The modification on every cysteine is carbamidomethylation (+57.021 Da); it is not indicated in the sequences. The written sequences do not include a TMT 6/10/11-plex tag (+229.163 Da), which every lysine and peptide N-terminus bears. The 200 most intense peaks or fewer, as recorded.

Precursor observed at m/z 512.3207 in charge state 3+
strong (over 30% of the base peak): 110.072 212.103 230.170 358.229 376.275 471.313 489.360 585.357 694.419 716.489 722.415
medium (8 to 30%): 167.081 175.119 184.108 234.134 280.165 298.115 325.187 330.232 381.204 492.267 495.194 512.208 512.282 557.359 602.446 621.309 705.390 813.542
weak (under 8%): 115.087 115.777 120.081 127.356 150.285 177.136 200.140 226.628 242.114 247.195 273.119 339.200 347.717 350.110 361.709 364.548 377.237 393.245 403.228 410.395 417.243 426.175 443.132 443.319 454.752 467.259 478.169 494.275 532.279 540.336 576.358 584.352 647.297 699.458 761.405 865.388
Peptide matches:
#1 QLNHPNIIK (prob. 99%)
Modified residues: only the fixed ones | Formula: C64[13C]8H121N17[15N]2O17 | Bonds covered: 8 of 8 | Source protein: Serine/threonine-protein kinase Nek6 (NEK6, Q9HC98) | Position in protein: 99-107 | Organism: Homo sapiens | Measured neutral mass: 1533.940 Da | Order not fixed by the main ion series: none
Fragment assignments:
| m/z | ion |
|---|---|
| 110.072 | imm. H |
| 184.108 | internal PN-CO |
| 212.103 | internal PN |
| 230.170 | tag ion |
| 325.187 | internal PNI |
| 330.232 | a1 |
| 358.229 | b1 |
| 361.709 | b4^2 |
| 376.275 | y1 |
| 393.245 | y8^3 |
| 443.319 | a2 |
| 467.259 | b6^2 |
| 471.313 | b2 |
| 489.360 | y2 |
| 557.359 | a3 |
| 585.357 | b3 |
| 602.446 | y3 |
| 694.419 | a4 |
| 699.458 | y4-NH3 |
| 705.390 | b4-NH3 |
| 716.489 | y4 |
| 722.415 | b4 |
| 813.542 | y5 |

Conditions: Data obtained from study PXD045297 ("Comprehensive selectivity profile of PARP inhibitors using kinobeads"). The specimen is from Homo sapiens. Sample details: material: lysate mix of HEK293, K-562, HepG2 cells and placenta; method: kinobeads pull-down, TMT labelled. Protein cleavage by trypsin.